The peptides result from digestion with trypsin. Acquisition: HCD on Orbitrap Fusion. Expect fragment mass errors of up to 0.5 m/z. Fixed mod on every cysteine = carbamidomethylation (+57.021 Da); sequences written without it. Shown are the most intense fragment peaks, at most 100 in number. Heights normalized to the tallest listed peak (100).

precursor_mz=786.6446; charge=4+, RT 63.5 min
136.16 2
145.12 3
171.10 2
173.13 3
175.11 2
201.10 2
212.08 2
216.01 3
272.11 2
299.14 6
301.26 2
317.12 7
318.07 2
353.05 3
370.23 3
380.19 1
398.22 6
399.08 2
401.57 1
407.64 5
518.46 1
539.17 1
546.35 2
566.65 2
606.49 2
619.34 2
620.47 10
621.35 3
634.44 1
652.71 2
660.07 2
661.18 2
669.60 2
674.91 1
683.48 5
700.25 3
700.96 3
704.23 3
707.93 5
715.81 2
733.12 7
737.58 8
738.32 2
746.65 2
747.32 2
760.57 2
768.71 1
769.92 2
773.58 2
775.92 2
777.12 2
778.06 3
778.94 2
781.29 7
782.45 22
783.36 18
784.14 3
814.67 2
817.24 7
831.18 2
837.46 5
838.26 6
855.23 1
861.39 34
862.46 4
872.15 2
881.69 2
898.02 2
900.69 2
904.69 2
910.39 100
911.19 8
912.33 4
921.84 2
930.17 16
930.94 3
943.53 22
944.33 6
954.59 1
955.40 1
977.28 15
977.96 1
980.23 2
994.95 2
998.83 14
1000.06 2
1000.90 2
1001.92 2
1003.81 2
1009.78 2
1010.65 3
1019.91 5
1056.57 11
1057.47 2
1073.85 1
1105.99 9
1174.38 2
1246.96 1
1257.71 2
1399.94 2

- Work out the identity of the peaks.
  b2 145.12
b3 216.01
b4-H2O 299.14
b4 317.12
b5-H2O 398.22
b5-H2O M+1 399.08
y17³⁺ 620.47
y20³⁺ 737.58
y14²⁺ 781.29
precursor-H2O⁴⁺ 782.45
y15²⁺ 817.24
y23³⁺ 861.39
y16²⁺ 881.69
y24³⁺ 910.39
y17²⁺ 930.17
y25³⁺ 943.53
y26³⁺ 977.28
y18²⁺ 998.83
y20²⁺ 1105.99

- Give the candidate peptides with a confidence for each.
  1. SGATVFAYHVDHPEAYGVVTLDESGRPLR 99%